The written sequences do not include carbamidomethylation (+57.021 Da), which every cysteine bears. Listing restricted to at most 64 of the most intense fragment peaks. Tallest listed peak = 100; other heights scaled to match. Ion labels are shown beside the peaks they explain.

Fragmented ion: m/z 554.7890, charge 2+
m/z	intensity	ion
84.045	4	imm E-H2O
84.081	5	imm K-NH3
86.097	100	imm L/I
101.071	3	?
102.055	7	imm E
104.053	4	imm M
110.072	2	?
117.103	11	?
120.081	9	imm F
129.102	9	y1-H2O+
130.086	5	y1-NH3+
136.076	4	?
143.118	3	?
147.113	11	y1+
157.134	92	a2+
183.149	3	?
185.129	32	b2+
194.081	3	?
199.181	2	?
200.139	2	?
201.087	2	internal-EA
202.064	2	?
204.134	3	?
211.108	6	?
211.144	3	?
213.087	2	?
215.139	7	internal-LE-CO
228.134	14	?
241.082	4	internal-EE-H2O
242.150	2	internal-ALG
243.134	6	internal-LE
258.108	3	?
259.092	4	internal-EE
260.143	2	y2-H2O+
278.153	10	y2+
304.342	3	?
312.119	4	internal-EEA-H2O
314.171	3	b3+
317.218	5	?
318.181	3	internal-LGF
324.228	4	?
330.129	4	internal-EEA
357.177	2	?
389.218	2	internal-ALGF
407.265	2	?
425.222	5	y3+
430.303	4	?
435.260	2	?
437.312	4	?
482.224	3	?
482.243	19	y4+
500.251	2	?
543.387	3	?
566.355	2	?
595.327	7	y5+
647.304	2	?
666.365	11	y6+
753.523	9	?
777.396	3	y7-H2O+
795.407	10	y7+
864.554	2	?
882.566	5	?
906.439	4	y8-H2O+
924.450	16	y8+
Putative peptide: ALEEALGFMK (prob. 0.99)
Chemical formula: C50H81N11O15S; Calculated mass: 1107.5634 Da; Precursor error: +0.0 ppm; Explained intensity: 78%; Bonds covered: 8 of 9; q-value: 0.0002; Neutral mass: 1107.563 Da; Order not fixed by the main ion series: A1-L2
Likely co-fragmented peptide: VQEPILLLGK (2+), giving 204.134: y2+; 228.134: b2+; 317.218: y3+; 357.177: b3+; 430.303: y4+; 543.387: y5+; 753.523: y7+; 882.566: y8+

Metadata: Proteins were subjected to digestion with trypsin. The measurements were made on Q Exactive.